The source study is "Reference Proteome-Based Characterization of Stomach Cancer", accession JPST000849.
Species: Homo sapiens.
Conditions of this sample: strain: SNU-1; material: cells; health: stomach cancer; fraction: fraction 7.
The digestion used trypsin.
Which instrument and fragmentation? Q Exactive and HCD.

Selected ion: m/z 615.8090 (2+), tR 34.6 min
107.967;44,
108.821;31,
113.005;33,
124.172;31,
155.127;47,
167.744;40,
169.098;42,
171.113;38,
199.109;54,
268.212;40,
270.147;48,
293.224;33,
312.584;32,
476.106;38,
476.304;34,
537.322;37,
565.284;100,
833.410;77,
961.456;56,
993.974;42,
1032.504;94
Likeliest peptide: TPAQYDASELK[Label:13C(6)15N(2)]
Est. probability: 0.99
PTMs: a heavy SILAC label on K11; Precursor error: +1.2 ppm; Matched intensity: 64%; Backbone bonds with an ion: 6 of 10; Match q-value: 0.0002; Observed mass: 1229.603 Da
Assignments: y1 = 155.127, y2 = 268.212, y7 = 833.410, y8 = 961.456, y9 = 1032.504, y10 2+ = 565.284, b2 = 199.109, b3 = 270.147, y5-H2O = 537.322, a2 = 171.113, int(PA) = 169.098